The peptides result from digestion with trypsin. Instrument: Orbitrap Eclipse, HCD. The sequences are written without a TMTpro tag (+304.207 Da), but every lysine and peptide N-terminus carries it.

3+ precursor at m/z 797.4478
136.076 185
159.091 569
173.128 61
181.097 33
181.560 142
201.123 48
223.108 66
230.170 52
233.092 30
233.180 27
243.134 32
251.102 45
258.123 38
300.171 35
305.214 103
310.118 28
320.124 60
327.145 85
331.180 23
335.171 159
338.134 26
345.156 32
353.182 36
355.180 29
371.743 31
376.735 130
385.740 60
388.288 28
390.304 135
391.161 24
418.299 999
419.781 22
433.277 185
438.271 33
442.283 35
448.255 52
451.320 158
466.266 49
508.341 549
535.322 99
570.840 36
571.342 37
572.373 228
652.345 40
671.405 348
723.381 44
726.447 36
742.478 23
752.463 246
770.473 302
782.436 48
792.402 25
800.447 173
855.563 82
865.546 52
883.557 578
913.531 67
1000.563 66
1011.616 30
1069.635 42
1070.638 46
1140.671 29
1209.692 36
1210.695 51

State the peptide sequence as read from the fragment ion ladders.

The precursor, m/z 797.4478 with charge state 3+, has neutral mass 2389.322 Da.

Reading the y ions from the C-terminus, with water plus a proton (19.018) as the start:
y1 451.320: +432.302 = K(+304.21)
y2 508.341: +57.021 = G
y3 671.405: +163.064 = Y
y4 800.447: +129.042 = E
y5 913.531: +113.084 = L/I
y6 1000.563: +87.032 = S
Difference between MH+ and the last y ion: 1389.77 = unidentified residues

b ions read from the N-terminal end; the starting point is a proton (1.007):
b1 418.299: +417.292 = L/I with the terminal +304.21
b3 572.373: +154.074 = a gap (could be G + P, in either order)
b5 770.473: +198.100 = a gap (could be P + T, in either order)
b6 883.557: +113.084 = L/I
b7 1069.635: +186.078 = W
b8 1140.671: +71.036 = A

Across the two ladders, b 1140.671 to the complement of y 1000.563: 250.10 = a gap (could be S + Y, in either order)

That gives L{154.074}{198.100}LWA{250.10}SLEYGK; these steps do not settle the rest. Each L may be isoleucine.

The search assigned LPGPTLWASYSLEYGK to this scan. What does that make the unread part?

PG weighs 154.074, for the gap of 154.074.
PT weighs 198.100, for the gap of 198.100.
SY weighs 250.095, for the gap of 250.10.
Whole peptide: calculated 2389.318 Da, measured 2389.322.

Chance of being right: 0.99
Assigned peaks:
- b1, 418.299
- b6, 883.557
- Imm-W, 159.091
- y2, 508.341
- y3, 671.405
- b5, 770.473
- b5-H2O, 752.463
- b3, 572.373
- Imm-Y, 136.076
- y4, 800.447
- y1, 451.320
- a1, 390.304
- intact tag, 305.214
- WAS-H2O internal, 327.145
- a6, 855.563
- y5, 913.531
- y6, 1000.563
- SY-CO internal, 223.108
- SL-CO internal, 173.128
- SYS-H2O internal, 320.124
- b6-H2O, 865.546
- b9-H2O isotope, 1210.695
- PGPTL internal, 466.266
- y4-H2O, 782.436
- SL internal, 201.123
- b7 isotope, 1070.638
- SY internal, 251.102
- b7, 1069.635
- y9-H2O++, 652.345
- WA internal, 258.123
- PGPT internal, 353.182
- b9-H2O, 1209.692
- LW internal, 300.171
- LE internal, 243.134
- WAS internal, 345.156
- SY-H2O internal, 233.092
- b8, 1140.671
- SYS internal, 338.134
- a5, 742.478